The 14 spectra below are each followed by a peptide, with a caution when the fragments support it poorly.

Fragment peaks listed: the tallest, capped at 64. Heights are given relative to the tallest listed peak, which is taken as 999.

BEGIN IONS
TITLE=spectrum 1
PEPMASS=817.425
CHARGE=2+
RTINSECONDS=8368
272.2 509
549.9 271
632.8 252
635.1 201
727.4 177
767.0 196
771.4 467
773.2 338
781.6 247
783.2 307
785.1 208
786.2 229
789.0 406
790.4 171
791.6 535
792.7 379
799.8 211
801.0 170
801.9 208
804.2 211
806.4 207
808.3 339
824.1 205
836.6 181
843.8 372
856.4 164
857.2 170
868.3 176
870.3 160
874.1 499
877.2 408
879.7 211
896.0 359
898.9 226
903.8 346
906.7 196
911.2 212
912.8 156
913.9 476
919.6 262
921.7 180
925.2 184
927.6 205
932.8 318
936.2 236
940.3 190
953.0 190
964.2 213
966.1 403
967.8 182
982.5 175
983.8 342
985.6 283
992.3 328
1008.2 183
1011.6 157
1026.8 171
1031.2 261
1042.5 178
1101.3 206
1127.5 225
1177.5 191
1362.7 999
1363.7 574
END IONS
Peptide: [TMT6plex]-WMMIPPYVDPR
Probability correct: 0.80
Fragment matches: {"y2": 272.2, "b4": 791.6, "parent-H2O(2+)": 808.3, "y7": 843.8, "b6": 985.6, "b9": 1362.7, "b9 isotope": 1363.7}

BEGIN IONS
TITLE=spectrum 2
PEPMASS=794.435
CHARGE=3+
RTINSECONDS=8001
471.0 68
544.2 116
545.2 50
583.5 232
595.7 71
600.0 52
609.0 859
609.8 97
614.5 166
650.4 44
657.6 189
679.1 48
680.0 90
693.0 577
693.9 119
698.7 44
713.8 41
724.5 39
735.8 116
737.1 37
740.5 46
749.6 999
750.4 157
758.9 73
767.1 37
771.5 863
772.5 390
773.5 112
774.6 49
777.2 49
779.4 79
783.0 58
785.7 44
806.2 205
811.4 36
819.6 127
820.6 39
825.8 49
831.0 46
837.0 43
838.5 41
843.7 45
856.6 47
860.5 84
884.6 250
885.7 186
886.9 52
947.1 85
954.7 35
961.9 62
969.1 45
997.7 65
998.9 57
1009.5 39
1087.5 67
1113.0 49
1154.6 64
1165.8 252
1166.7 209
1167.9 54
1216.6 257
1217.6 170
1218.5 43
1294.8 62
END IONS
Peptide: [TMT6plex]-VEHESFEEPALIPVTLSVR
Probability correct: 0.99
Chemical formula: C105[13C]4H174N25[15N]O33; Bonds covered: 8 of 18; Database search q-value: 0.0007
Fragment matches: {"b7(2+)": 544.2, "y11(2+)": 583.5, "b8(2+)": 609.0, "b9(2+)": 657.6, "b10(2+)": 693.0, "b4": 724.5, "b11(2+)": 749.6, "y7": 771.5, "y7 isotope": 772.5, "b12(2+)": 806.2, "b5": 811.4, "y8": 884.6, "y9": 997.7, "b7": 1087.5, "y11": 1165.8, "y11 isotope": 1166.7, "b8": 1216.6, "b8 isotope": 1217.6, "y12": 1294.8}

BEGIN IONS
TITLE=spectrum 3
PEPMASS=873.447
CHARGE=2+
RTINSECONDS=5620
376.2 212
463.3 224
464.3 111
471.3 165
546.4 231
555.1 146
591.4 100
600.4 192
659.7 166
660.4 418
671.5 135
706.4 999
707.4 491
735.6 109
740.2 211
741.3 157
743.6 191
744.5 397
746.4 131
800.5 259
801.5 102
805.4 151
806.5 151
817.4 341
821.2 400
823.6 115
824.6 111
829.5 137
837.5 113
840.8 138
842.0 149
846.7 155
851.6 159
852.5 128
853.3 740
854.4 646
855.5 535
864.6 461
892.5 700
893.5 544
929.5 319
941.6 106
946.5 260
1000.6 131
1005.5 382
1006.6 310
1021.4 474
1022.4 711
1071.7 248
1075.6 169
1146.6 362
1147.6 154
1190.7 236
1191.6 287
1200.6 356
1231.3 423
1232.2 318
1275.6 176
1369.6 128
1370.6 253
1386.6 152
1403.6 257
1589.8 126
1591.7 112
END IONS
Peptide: [TMT6plex]-LQEAEEAAETAQAR
Probability correct: 0.99
Chemical formula: C69[13C]4H121N20[15N]O28; Bonds covered: 9 of 13; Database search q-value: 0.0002
Fragment matches: {"b2": 471.3, "y5": 546.4, "b3": 600.4, "b4": 671.5, "y7": 746.4, "b5": 800.5, "b5 isotope": 801.5, "y8": 817.4, "parent-H2O(2+)": 864.6, "b6": 929.5, "y9": 946.5, "b7": 1000.6, "b8": 1071.7, "y10": 1075.6, "y11": 1146.6, "y11 isotope": 1147.6, "b9": 1200.6, "y12": 1275.6, "y13-NH3": 1386.6, "y13": 1403.6}

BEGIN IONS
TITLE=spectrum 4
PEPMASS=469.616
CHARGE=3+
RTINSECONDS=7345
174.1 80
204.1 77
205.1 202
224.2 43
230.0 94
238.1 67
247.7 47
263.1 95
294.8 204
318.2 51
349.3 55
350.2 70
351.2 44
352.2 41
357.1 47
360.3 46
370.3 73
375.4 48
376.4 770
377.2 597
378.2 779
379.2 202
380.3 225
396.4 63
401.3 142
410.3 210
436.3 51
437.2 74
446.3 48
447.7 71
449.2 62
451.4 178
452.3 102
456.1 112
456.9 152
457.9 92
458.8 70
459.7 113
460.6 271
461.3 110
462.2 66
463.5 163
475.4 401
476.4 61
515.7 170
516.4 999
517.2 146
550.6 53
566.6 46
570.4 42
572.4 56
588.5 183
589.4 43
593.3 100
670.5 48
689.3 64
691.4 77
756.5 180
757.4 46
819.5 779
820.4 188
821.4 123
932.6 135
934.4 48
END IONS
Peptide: [TMT6plex]-LDETMLVK[TMT6plex]
Probability correct: 0.99
Chemical formula: C57[13C]8H113N11[15N]2O18S; Bonds covered: 4 of 7; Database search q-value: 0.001
Fragment matches: {"y3(2+)": 294.8, "y4(2+)": 360.3, "y1": 376.4, "b5-H2O(2+)": 401.3, "b5(2+)": 410.3, "y2": 475.4, "y2 isotope": 476.4, "b7(2+)": 516.4, "y3": 588.5, "y3 isotope": 589.4, "b5": 819.5, "b5 isotope": 820.4, "b6 or y6-NH3": 932.6}

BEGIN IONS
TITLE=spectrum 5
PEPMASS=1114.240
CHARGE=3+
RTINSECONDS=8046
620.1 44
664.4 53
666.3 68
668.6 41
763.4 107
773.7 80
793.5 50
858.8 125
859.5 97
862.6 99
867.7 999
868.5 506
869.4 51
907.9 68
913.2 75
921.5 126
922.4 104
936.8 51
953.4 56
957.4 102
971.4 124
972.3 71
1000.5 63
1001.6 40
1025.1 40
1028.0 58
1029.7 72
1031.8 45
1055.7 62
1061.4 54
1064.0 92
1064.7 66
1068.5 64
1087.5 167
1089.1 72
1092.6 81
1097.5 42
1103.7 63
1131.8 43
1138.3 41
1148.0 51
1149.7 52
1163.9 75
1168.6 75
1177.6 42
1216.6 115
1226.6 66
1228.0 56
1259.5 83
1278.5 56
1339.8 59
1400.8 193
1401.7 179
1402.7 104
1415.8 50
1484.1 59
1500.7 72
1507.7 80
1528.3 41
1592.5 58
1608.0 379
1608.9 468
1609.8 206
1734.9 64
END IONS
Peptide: [TMT6plex]-VSTFVVSTVNTQDPHVNAFFQEC[Carbamidomethyl]QK[TMT6plex]
Probability correct: 0.90
Chemical formula: C143[13C]8H232N36[15N]2O45S; Bonds covered: 9 of 24; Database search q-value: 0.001
Fragment matches: {"b5": 763.4, "y4": 793.5, "b6": 862.6, "y12(2+)": 867.7, "y5": 921.5, "b16(2+)": 971.4, "b18(2+)": 1064.0, "y6": 1068.5, "y16-H2O(2+)": 1087.5, "b9-H2O": 1131.8, "b9": 1149.7, "y9": 1400.8, "y9 isotope": 1401.7, "b13": 1608.0, "b13 isotope": 1608.9}

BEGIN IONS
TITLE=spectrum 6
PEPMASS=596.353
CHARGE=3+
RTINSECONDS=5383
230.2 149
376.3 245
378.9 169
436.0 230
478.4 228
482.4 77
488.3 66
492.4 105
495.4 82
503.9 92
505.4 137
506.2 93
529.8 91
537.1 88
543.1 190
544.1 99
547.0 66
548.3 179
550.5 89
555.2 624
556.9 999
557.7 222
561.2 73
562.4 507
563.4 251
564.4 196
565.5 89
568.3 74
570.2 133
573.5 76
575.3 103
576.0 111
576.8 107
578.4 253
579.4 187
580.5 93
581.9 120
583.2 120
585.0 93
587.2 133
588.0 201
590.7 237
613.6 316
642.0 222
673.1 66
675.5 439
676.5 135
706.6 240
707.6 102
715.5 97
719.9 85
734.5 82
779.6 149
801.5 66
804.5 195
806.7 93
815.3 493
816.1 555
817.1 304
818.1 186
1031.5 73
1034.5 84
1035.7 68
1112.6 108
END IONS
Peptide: [TMT6plex]-LRQENIELGEK[TMT6plex]
Probability correct: 0.99
Chemical formula: C72[13C]8H137N19[15N]2O24; Bonds covered: 7 of 10; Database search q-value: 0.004
Fragment matches: {"y1": 376.3, "b4(2+)": 378.9, "b5(2+)": 436.0, "y2-NH3": 488.3, "b6(2+)": 492.4, "y2": 505.4, "b7(2+)": 556.9, "y3": 562.4, "y3 isotope": 563.4, "parent-H2O(3+)": 590.7, "b8(2+)": 613.6, "b9(2+)": 642.0, "y4": 675.5, "y4 isotope": 676.5, "b10(2+)": 706.6, "y5": 804.5, "y7": 1031.5, "b7": 1112.6}

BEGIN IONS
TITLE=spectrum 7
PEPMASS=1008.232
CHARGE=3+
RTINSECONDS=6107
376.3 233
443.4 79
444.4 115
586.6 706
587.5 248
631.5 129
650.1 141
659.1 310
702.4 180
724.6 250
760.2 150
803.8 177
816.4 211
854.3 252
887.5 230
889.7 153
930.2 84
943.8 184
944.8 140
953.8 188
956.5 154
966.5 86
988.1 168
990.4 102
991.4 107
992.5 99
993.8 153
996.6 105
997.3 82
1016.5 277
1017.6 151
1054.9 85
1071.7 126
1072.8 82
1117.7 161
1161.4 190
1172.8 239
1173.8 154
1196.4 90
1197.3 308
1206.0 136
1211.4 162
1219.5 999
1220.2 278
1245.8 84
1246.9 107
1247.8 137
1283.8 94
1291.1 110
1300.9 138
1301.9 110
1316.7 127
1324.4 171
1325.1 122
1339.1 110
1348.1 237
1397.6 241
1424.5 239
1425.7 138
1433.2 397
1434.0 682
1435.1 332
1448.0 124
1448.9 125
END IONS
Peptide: [TMT6plex]-VNSTANAETQATSAFQTQK[TMT6plex]PLK[TMT6plex]
Probability correct: 0.99
Chemical formula: C123[13C]12H223N32[15N]3O42; Bonds covered: 17 of 21; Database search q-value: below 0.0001
Fragment matches: {"y1": 376.3, "b2": 443.4, "y3": 586.6, "y3 isotope": 587.5, "b4": 631.5, "b11(2+)": 659.1, "b5": 702.4, "y8(2+)": 724.6, "y9(2+)": 760.2, "b6": 816.4, "y11(2+)": 854.3, "b7": 887.5, "y12(2+)": 889.7, "y4": 943.8, "y4 isotope": 944.8, "y13(2+)": 953.8, "b8": 1016.5, "b8 isotope": 1017.6, "y5": 1071.7, "y5 isotope": 1072.8, "b9": 1117.7, "y17(2+)": 1161.4, "y6": 1172.8, "y6 isotope": 1173.8, "b19(2+)": 1219.5, "b10": 1245.8, "y7-NH3": 1283.8, "y7": 1300.9, "y7 isotope": 1301.9, "b11": 1316.7, "b21(2+)": 1324.4, "y8": 1448.0, "y8 isotope": 1448.9}

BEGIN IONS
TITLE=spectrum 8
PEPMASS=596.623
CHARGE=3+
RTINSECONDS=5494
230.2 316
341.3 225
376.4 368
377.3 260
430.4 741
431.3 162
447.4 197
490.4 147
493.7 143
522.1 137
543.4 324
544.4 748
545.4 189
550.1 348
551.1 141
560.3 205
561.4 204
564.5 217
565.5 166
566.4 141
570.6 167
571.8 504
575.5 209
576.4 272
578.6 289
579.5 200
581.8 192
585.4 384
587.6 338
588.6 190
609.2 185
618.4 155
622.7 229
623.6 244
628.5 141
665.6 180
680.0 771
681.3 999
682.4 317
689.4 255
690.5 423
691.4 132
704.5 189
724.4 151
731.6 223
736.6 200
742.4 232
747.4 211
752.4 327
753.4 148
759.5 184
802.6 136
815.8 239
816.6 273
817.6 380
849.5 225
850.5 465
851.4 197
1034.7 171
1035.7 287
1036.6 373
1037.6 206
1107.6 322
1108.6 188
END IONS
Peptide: [TMT6plex]-LMSEC[Carbamidomethyl]WAHNPASR
Probability correct: 0.98
Chemical formula: C73[13C]4H119N22[15N]O22S2; Bonds covered: 6 of 12; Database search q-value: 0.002
Fragment matches: {"y6(2+)": 341.3, "y4": 430.4, "y4 isotope": 431.3, "b3-H2O": 543.4, "y5": 544.4, "y5 isotope": 545.4, "y9(2+)": 550.1, "b9(2+)": 680.0, "y6": 681.3, "y6 isotope": 682.4, "b4": 690.5, "b4 isotope": 691.4, "y7": 752.4, "y7 isotope": 753.4, "b5": 850.5, "b5 isotope": 851.4, "b6": 1036.6, "b6 isotope": 1037.6, "b7": 1107.6, "b7 isotope": 1108.6}

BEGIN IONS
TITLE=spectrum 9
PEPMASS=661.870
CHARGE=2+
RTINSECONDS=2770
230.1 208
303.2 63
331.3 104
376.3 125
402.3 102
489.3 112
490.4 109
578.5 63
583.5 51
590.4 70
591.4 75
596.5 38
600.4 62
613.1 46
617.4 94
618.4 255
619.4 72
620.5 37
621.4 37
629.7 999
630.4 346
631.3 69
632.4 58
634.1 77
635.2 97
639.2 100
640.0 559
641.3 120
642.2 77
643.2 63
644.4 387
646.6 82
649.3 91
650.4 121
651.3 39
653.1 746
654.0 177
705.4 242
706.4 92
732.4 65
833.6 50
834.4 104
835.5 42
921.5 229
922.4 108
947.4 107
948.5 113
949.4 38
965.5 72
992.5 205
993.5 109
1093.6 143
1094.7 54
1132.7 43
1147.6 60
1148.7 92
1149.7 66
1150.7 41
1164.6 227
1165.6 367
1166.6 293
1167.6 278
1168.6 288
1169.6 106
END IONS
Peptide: [TMT6plex]-TASENTNK[TMT6plex]
Probability correct: 0.99
Chemical formula: C49[13C]8H97N13[15N]2O20; Bonds covered: 6 of 7; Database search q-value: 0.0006
Fragment matches: {"a1": 303.2, "b1": 331.3, "y1": 376.3, "b2": 402.3, "b3": 489.3, "a4": 590.4, "y3": 591.4, "b4-H2O": 600.4, "b4": 618.4, "b4 isotope": 619.4, "parent-H2O(2+)": 653.1, "y4": 705.4, "y4 isotope": 706.4, "b5": 732.4, "y5": 834.4, "y5 isotope": 835.5, "y6": 921.5, "y6 isotope": 922.4, "b7": 947.4, "y7": 992.5, "y7 isotope": 993.5}

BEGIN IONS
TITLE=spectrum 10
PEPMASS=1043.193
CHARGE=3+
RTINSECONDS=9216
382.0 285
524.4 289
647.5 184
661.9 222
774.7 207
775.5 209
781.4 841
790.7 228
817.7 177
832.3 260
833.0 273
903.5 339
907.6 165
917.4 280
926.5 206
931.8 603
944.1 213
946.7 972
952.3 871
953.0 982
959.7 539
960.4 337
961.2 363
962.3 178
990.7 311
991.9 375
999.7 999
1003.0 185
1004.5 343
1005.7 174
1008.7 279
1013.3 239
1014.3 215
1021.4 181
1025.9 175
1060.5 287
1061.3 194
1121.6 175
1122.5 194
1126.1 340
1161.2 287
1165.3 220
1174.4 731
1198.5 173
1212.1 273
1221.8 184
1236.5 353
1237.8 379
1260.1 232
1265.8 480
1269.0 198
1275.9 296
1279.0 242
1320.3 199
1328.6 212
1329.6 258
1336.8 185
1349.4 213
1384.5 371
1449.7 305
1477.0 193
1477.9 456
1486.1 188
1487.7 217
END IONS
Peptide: [TMT6plex]-LEHGDGGILDLDDILC[Carbamidomethyl]DVADDK[TMT6plex]DR
Probability correct: 0.99
Chemical formula: C126[13C]8H217N33[15N]2O48S; Bonds covered: 13 of 23; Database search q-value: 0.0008
Fragment matches: {"y4(2+)": 382.0, "y7(2+)": 524.4, "y3": 647.5, "y9(2+)": 661.9, "b5": 781.4, "b13(2+)": 790.7, "y12(2+)": 832.3, "b15(2+)": 903.5, "y14(2+)": 946.7, "b8": 1008.7, "y16(2+)": 1060.5, "b9": 1121.6, "b19(2+)": 1126.1, "y19-H2O(2+)": 1165.3, "y19(2+)": 1174.4, "b10": 1236.5, "y21(2+)": 1260.1, "y22(2+)": 1328.6}

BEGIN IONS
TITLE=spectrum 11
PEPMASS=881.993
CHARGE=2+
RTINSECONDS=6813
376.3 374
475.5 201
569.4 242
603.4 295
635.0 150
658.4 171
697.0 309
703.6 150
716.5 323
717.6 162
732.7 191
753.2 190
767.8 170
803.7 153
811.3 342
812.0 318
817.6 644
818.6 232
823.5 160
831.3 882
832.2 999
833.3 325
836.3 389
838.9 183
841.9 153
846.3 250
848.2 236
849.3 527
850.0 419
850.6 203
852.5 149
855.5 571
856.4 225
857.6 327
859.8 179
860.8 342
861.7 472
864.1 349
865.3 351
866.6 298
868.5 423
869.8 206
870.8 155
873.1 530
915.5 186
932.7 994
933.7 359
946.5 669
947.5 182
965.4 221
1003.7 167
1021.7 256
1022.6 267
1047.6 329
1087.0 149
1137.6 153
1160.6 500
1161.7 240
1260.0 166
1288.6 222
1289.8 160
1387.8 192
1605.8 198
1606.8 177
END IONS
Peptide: [TMT6plex]-NC[Carbamidomethyl]VIDDTLQVK[TMT6plex]
Probability correct: 0.99
Chemical formula: C70[13C]8H133N17[15N]2O24S; Bonds covered: 5 of 10; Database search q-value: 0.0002
Fragment matches: {"y1": 376.3, "y2": 475.5, "y3 or b3": 603.4, "y4 or b4": 716.5, "y5": 817.6, "y5 isotope": 818.6, "b5": 831.3, "parent-H2O(2+)": 873.1, "y6-NH3": 915.5, "y6": 932.7, "y6 isotope": 933.7, "b6": 946.5, "b6 isotope": 947.5, "y7": 1047.6, "y8 or b8": 1160.6, "b9": 1288.6, "b9 isotope": 1289.8, "b10": 1387.8}

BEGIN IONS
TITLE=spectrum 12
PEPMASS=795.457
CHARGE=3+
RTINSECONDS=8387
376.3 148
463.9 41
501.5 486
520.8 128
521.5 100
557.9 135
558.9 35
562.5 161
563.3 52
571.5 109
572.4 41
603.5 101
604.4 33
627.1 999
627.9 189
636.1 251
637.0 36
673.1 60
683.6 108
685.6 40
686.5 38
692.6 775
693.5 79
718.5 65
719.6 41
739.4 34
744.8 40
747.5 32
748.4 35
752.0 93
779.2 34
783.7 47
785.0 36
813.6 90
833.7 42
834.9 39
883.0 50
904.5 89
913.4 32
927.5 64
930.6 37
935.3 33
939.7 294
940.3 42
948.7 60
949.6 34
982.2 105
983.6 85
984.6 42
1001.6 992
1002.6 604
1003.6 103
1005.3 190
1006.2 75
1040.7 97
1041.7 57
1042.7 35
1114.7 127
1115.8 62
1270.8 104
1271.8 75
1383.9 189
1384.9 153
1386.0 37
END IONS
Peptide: [TMT6plex]-SAIAIQGGLTELPWDGGLK[TMT6plex]
Probability correct: 0.99
Chemical formula: C103[13C]8H180N24[15N]2O31; Bonds covered: 12 of 18; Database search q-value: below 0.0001
Fragment matches: {"y1": 376.3, "b3 or y7(2+)": 501.5, "b9(2+)": 520.8, "y8(2+)": 557.9, "b10-H2O(2+)": 562.5, "b10(2+)": 571.5, "y4": 603.5, "y4 isotope": 604.4, "b11-H2O(2+)": 627.1, "b11(2+)": 636.1, "y10(2+)": 673.1, "b12-H2O(2+)": 683.6, "b5": 685.6, "b12(2+)": 692.6, "y5": 718.5, "b6": 813.6, "y6": 904.5, "b8": 927.5, "b17-H2O(2+)": 939.7, "b17(2+)": 948.7, "y7-H2O": 983.6, "y7": 1001.6, "y7 isotope": 1002.6, "b18(2+)": 1005.3, "b9": 1040.7, "b9 isotope": 1041.7, "y8": 1114.7, "y8 isotope": 1115.8, "b11": 1270.8, "b11 isotope": 1271.8, "b12": 1383.9, "b12 isotope": 1384.9}

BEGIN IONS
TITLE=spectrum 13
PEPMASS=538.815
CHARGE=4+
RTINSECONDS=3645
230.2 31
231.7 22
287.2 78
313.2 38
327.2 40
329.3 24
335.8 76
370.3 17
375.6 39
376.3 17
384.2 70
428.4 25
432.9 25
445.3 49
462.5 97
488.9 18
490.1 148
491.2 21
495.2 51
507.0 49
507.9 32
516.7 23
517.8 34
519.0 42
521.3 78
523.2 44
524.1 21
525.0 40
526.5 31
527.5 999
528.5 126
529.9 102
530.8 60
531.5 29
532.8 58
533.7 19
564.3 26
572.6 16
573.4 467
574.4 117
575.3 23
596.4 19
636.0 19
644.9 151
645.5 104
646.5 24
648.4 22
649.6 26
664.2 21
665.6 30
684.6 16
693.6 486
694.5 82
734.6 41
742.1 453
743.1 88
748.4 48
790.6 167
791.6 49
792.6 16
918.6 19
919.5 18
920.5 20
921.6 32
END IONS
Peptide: [TMT6plex]-SQQPPPPSQHLPRPK[TMT6plex]
Probability correct: 0.99
Chemical formula: C91[13C]8H160N26[15N]2O25; Bonds covered: 5 of 14; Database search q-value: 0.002
Fragment matches: {"b2": 445.3, "y12(3+)": 527.5, "b3": 573.4, "b3 isotope": 574.4, "y9(2+)": 644.9, "y10(2+)": 693.6, "y11(2+)": 742.1, "y12(2+)": 790.6}

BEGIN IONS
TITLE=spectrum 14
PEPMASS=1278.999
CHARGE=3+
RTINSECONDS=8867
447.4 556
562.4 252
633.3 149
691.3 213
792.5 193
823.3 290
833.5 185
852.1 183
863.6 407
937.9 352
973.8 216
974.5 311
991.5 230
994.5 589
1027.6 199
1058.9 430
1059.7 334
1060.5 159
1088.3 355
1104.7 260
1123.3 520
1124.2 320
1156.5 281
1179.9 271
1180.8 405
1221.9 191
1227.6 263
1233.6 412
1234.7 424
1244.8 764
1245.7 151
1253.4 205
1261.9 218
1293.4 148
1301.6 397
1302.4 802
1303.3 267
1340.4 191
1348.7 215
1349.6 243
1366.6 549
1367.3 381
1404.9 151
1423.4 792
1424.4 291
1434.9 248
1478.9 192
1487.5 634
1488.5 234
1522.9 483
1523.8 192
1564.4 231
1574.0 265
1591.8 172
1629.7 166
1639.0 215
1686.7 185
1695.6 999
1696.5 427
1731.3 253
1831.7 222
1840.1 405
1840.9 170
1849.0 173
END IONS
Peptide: [TMT6plex]-ALEQQVEEMK[TMT6plex]TQLEELEDELQATEDAK[TMT6plex]
Probability correct: 0.99
Chemical formula: C155[13C]12H275N36[15N]3O60S; Bonds covered: 17 of 26; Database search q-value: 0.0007
Fragment matches: {"y2": 447.4, "y3": 562.4, "y4": 691.3, "y5": 792.5, "b10(2+)": 823.3, "y6": 863.6, "b12(2+)": 937.9, "y7": 991.5, "b13(2+)": 994.5, "b7": 1027.6, "b14(2+)": 1058.9, "y8": 1104.7, "b15(2+)": 1123.3, "b8": 1156.5, "b16(2+)": 1179.9, "y9": 1233.6, "b18(2+)": 1301.6, "y19(2+)": 1340.4, "y10": 1348.7, "b19(2+)": 1366.6, "y20(2+)": 1404.9, "y23-H2O(2+) or y12-NH3": 1574.0, "y14": 1849.0}

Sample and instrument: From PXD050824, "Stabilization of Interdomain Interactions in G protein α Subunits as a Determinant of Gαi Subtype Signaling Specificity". The sample was taken from Homo sapiens. Proteolysis: trypsin. Run on Orbitrap Fusion, fragmented with CID. Low-resolution MS/MS; allow 0.5 m/z on fragment masses.